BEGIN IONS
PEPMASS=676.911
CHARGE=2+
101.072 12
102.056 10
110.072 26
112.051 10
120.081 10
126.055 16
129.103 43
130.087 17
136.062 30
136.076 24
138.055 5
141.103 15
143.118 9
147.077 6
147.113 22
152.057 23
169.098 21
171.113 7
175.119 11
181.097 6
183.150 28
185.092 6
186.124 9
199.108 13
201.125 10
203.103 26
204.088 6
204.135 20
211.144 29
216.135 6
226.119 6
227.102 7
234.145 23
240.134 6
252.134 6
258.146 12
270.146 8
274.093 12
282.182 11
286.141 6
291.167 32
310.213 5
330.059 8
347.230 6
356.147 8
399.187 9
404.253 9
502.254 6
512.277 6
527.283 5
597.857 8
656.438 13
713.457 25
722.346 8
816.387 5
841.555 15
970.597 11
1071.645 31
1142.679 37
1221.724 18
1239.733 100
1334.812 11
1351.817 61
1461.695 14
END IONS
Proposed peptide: LPATEK(+57.02)PVLLSK
Probability: 0.70
Other candidates: n/a
Interpreted peaks: immonium E (102.056); y1-H2O (129.103); y1-NH3 (130.087); y1 (147.113); a2 (183.150); b2 (211.144); y2-H2O (216.135); y2 (234.145); int PAT-H2O (252.134); int PAT (270.146); b3 (282.182); int PVL (310.213); y3 (347.230); int PATE (399.187); b5 (512.277); y6 (656.438); y7 (841.555); y8 (970.597); y9 (1071.645); y10 (1142.679); y11-H2O (1221.724); y11 (1239.733)

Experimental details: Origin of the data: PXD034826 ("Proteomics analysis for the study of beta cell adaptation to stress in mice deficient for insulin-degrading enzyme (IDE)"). The analysed material came from Mus musculus. Conditions of this sample: strain: NOD; material: pancreatic islets. Protease used: trypsin. Source instrument: timsTOF. Multiply charged fragments may be listed at their singly charged m/z, since the data were charge-deconvoluted.